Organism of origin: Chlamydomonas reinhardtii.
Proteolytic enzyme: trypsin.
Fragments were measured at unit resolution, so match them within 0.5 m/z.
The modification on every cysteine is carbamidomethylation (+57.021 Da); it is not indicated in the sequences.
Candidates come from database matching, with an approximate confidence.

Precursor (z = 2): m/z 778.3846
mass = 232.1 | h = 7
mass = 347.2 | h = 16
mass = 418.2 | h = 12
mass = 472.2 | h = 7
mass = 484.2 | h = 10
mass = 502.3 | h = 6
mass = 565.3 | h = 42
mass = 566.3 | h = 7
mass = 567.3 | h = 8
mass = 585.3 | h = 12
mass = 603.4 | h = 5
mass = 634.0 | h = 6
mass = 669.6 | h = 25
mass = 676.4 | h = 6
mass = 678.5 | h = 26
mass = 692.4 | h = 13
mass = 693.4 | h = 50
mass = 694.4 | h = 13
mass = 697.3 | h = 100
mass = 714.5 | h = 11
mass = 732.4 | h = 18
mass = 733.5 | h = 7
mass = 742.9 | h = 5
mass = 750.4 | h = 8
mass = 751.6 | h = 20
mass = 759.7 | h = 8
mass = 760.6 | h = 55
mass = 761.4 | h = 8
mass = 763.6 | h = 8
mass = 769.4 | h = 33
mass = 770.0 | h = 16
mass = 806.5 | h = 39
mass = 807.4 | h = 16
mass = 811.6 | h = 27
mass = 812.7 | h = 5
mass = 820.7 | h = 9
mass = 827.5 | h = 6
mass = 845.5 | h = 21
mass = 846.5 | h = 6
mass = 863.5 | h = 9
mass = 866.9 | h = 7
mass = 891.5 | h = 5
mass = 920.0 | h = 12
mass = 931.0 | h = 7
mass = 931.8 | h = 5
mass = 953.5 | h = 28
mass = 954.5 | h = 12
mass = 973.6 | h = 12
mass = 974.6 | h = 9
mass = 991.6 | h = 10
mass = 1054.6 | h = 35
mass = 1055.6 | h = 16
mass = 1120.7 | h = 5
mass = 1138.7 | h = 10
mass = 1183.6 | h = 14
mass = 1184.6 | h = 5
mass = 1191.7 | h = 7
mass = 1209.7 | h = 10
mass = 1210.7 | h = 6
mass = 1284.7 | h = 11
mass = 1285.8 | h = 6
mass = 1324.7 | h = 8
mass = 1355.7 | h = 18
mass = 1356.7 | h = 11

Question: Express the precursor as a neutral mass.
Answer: The value is 1554.755 Da, the product of (m/z − 1.00728) and 2.

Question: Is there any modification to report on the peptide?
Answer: No modification to report.

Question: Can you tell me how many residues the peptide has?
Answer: A total of 14 residues.

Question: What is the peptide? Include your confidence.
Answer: TVATETFIQFADGR 99%

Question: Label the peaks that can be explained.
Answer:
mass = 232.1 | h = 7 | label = y2
mass = 347.2 | h = 16 | label = y3
mass = 418.2 | h = 12 | label = y4
mass = 472.2 | h = 7 | label = ?
mass = 484.2 | h = 10 | label = b5-H2O
mass = 502.3 | h = 6 | label = b5
mass = 565.3 | h = 42 | label = y5
mass = 566.3 | h = 7 | label = y5 13C
mass = 567.3 | h = 8 | label = ?
mass = 585.3 | h = 12 | label = b6-H2O
mass = 603.4 | h = 5 | label = b6
mass = 634.0 | h = 6 | label = y11-H2O²⁺
mass = 669.6 | h = 25 | label = ?
mass = 676.4 | h = 6 | label = y6-NH3
mass = 678.5 | h = 26 | label = y12²⁺
mass = 692.4 | h = 13 | label = ?
mass = 693.4 | h = 50 | label = y6
mass = 694.4 | h = 13 | label = y6 13C
mass = 697.3 | h = 100 | label = ?
mass = 714.5 | h = 11 | label = ?
mass = 732.4 | h = 18 | label = b7-H2O
mass = 733.5 | h = 7 | label = b7-H2O 13C
mass = 742.9 | h = 5 | label = ?
mass = 750.4 | h = 8 | label = b7
mass = 751.6 | h = 20 | label = ?
mass = 759.7 | h = 8 | label = ?
mass = 760.6 | h = 55 | label = ?
mass = 761.4 | h = 8 | label = ?
mass = 763.6 | h = 8 | label = ?
mass = 769.4 | h = 33 | label = parent-H2O²⁺
mass = 770.0 | h = 16 | label = ?
mass = 806.5 | h = 39 | label = y7
mass = 807.4 | h = 16 | label = y7 13C
mass = 811.6 | h = 27 | label = ?
mass = 812.7 | h = 5 | label = ?
mass = 820.7 | h = 9 | label = ?
mass = 827.5 | h = 6 | label = ?
mass = 845.5 | h = 21 | label = b8-H2O
mass = 846.5 | h = 6 | label = b8-H2O 13C
mass = 863.5 | h = 9 | label = b8
mass = 866.9 | h = 7 | label = ?
mass = 891.5 | h = 5 | label = ?
mass = 920.0 | h = 12 | label = ?
mass = 931.0 | h = 7 | label = ?
mass = 931.8 | h = 5 | label = ?
mass = 953.5 | h = 28 | label = y8
mass = 954.5 | h = 12 | label = y8 13C
mass = 973.6 | h = 12 | label = b9-H2O
mass = 974.6 | h = 9 | label = b9-H2O 13C
mass = 991.6 | h = 10 | label = b9
mass = 1054.6 | h = 35 | label = y9
mass = 1055.6 | h = 16 | label = y9 13C
mass = 1120.7 | h = 5 | label = b10-H2O
mass = 1138.7 | h = 10 | label = b10
mass = 1183.6 | h = 14 | label = y10
mass = 1184.6 | h = 5 | label = y10 13C
mass = 1191.7 | h = 7 | label = b11-H2O
mass = 1209.7 | h = 10 | label = b11
mass = 1210.7 | h = 6 | label = b11 13C
mass = 1284.7 | h = 11 | label = y11
mass = 1285.8 | h = 6 | label = y11 13C
mass = 1324.7 | h = 8 | label = b12
mass = 1355.7 | h = 18 | label = y12
mass = 1356.7 | h = 11 | label = y12 13C

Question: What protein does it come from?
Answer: Uncharacterized protein (CHLRE_02g143367v5, A0A2K3E4J9), residues 79 to 92.

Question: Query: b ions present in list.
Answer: b5, b6, b7, b8, b9, b10, b11 and b12.

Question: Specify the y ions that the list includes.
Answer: y2, y3, y4, y5, y6, y7, y8, y9, y10, y11 and y12.

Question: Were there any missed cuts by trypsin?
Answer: None present.